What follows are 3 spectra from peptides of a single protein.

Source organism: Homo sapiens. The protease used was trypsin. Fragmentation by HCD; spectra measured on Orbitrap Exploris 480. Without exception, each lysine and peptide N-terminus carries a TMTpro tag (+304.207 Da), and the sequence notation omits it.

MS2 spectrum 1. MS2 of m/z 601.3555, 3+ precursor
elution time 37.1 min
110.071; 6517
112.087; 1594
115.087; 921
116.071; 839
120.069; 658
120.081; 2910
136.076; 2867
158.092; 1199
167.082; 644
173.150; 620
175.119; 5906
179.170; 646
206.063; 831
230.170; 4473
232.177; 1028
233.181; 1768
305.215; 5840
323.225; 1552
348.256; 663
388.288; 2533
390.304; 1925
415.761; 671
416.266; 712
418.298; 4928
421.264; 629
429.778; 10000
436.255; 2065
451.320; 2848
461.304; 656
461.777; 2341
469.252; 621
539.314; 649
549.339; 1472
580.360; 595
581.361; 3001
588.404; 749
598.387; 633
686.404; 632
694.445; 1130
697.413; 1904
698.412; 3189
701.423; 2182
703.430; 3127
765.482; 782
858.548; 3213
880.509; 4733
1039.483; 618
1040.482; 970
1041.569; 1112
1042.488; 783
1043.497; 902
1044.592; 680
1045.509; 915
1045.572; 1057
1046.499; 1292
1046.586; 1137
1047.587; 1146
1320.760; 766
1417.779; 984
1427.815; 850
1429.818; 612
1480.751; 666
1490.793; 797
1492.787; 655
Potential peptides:
- LYLADPM[Oxidation]KAR [0.99]
Peak annotations: 175.119 [y1]; 461.777 [y5++]; 418.298 [b1]; 581.361 [b2]; 694.445 [b3]; 765.482 [b4]; 880.509 [b5]; 158.092 [y1-NH3]; 858.548 [y5-CH4SO]; 429.778 [y5-CH4SO++]; 1320.760 [y9-CH4SO]; 390.304 [a1]; 112.087 [immonium R-NH3]; 136.076 [immonium Y]; 305.215 [tag ion]

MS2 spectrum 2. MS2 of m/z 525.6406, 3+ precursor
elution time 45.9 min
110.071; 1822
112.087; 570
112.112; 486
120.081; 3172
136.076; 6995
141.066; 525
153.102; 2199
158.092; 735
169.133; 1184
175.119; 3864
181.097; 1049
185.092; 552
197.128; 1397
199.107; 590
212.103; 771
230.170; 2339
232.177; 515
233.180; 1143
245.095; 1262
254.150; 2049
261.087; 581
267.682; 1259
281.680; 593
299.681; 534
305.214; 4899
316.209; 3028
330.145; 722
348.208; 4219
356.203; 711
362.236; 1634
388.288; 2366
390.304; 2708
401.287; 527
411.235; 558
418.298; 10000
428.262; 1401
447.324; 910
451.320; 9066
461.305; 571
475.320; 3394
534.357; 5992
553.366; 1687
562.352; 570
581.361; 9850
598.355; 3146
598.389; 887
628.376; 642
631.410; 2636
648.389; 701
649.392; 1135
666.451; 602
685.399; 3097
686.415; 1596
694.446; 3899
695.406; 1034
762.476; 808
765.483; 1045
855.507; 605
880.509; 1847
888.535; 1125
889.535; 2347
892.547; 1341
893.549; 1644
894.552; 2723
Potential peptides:
- LYLADPM[Oxidation]K [0.99]
Peak annotations: 451.320 [y1]; 598.355 [y2]; 299.681 [y2++]; 695.406 [y3]; 348.208 [y3++]; 418.298 [b1]; 581.361 [b2]; 694.446 [b3]; 765.483 [b4]; 880.509 [b5]; 534.357 [y2-CH4SO]; 267.682 [y2-CH4SO++]; 631.410 [y3-CH4SO]; 316.209 [y3-CH4SO++]; 390.304 [a1]; 553.366 [a2]; 666.451 [a3]; 245.095 [int. PM[Oxidation]]; 136.076 [immonium Y]; 305.214 [tag ion]

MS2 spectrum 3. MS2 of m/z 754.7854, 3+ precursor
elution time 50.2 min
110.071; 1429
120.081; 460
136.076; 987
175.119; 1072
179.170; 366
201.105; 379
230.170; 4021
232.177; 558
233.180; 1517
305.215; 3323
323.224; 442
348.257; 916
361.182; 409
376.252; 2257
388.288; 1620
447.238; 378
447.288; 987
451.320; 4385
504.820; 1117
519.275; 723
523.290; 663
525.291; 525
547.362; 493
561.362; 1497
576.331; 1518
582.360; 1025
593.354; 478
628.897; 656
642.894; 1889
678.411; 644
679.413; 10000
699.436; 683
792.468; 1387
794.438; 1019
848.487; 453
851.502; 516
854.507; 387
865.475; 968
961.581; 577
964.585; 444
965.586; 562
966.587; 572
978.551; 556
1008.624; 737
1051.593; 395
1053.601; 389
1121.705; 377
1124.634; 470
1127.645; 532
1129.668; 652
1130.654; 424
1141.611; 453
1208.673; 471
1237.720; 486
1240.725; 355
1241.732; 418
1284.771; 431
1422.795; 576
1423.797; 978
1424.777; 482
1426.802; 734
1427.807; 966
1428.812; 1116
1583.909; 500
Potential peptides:
- AAEKLYLADPMK [0.99]
Peak annotations: 451.320 [y1]; 582.360 [y2]; 679.413 [y3]; 794.438 [y4]; 865.475 [y5]; 978.551 [y6]; 376.252 [b1]; 447.288 [b2]; 576.331 [b3]; 1008.624 [b4]; 504.820 [b4++]; 1121.705 [b5]; 561.362 [b5++]; 1284.771 [b6]; 642.894 [b6++]; 699.436 [b7++]; 792.468 [b9++]; 348.257 [a1]; 136.076 [immonium Y]; 305.215 [tag ion]

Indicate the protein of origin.
Signal recognition particle 9 kDa protein (SRP9, P49458).

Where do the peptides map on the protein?
AAEKLYLADPMK (13-24), LYLADPMK (17-24), LYLADPMKAR (17-26).

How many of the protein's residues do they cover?
They account for 14 of the protein's 86 residues (16%).